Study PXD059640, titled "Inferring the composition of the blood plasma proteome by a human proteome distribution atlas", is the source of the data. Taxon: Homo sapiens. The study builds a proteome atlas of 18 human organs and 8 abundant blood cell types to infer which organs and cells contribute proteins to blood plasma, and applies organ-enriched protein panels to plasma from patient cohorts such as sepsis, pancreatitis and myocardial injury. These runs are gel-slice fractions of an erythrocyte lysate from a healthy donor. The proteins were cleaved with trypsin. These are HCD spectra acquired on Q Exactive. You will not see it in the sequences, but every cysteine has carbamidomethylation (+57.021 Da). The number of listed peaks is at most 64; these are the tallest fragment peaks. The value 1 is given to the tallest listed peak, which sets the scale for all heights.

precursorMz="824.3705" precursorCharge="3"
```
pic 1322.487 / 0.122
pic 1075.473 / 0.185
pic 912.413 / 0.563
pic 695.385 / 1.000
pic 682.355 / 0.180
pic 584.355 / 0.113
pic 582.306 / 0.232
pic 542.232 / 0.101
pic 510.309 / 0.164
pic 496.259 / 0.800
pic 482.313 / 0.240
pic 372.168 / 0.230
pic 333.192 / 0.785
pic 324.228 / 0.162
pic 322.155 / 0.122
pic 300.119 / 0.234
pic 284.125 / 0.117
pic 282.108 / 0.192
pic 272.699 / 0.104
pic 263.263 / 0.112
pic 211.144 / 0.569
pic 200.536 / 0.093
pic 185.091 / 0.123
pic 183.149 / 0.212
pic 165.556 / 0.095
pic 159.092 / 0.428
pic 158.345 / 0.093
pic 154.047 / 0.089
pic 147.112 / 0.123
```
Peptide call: LPLWGQPSDQNCYDDSVYWK
Estimated confidence: almost certain
Elemental formula: C112H155N27O35S; Monoisotopic mass: 2470.0900 Da; Share of listed intensity explained: 85%; Backbone bonds with an ion: 10 of 19; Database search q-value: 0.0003; From protein: Ammonium transporter Rh type A (RHAG, Q02094); Species: Homo sapiens; Measured neutral mass: 2470.090 Da; Order not shown by the fragments: L1-P2, G5-Q6, P7-C12, S16-V17
Matched peaks:
147.11	y1
159.09	Imm-W
183.15	a2
185.09	internal-PS
211.14	b2
282.11	internal-PSD-H2O
300.12	internal-PSD
324.23	b3
333.19	y2
372.17	internal-WGQ
482.31	a4
496.26	y3
510.31	b4
582.31	internal-PLWGQ
682.36	y5
695.39	b6
912.41	y7
1075.47	y8